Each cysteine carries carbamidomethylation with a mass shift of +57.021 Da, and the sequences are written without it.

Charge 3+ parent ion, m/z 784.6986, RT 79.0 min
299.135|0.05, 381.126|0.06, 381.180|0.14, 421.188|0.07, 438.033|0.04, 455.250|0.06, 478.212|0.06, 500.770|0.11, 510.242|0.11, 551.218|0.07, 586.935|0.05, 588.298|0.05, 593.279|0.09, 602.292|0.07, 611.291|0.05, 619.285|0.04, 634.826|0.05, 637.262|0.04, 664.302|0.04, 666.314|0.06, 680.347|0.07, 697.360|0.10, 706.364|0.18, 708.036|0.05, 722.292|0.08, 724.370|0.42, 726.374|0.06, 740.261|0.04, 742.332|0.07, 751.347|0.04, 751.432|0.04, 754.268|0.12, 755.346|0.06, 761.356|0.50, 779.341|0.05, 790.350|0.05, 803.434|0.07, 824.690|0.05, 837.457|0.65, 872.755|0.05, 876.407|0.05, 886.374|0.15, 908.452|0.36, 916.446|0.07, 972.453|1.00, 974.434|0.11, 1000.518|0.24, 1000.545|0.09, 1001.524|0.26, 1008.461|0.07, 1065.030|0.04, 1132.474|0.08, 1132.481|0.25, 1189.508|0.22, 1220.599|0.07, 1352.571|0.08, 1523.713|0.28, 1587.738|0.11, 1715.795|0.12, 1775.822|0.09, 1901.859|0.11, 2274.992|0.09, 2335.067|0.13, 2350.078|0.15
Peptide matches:
* HSVWTLLYYGCPNPLDNM(+15.99)R [very strong]
PTMs: oxidation on M18 | Molecular formula: C105H154N28O30S2 | Calculated mass: 2351.0827 Da | Precursor mass error: -3.7 ppm | Share of listed intensity explained: 61% | From protein: Zona pellucida sperm-binding protein 4-like (LOC116065541, A0A8D0A457) | Observed mass: 2351.074 Da
Identified fragments:
* 972.453 = y8
* 837.457 = b7
* 761.356 = y6
* 724.370 = b6
* 908.452 = y8-CH4SO
* 1001.524 = b8+i
* 1132.481 = y9
* 1000.518 = b8
* 1189.508 = y10
* 706.364 = b6-H2O
* 381.180 = y6^2
* 510.242 = b4
* 500.770 = b8^2
* 697.360 = y6-CH4SO
* 593.279 = b5-H2O
* 1352.571 = y11
* 551.218 = y4
* 1220.599 = b10
* 478.212 = y8-NH3^2
* 611.291 = b5
* 664.302 = y5

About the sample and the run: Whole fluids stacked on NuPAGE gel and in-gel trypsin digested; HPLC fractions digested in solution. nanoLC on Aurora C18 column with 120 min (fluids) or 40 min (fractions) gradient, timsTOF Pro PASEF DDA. The digestion used trypsin. Tandem mass spectra were obtained on timsTOF Pro.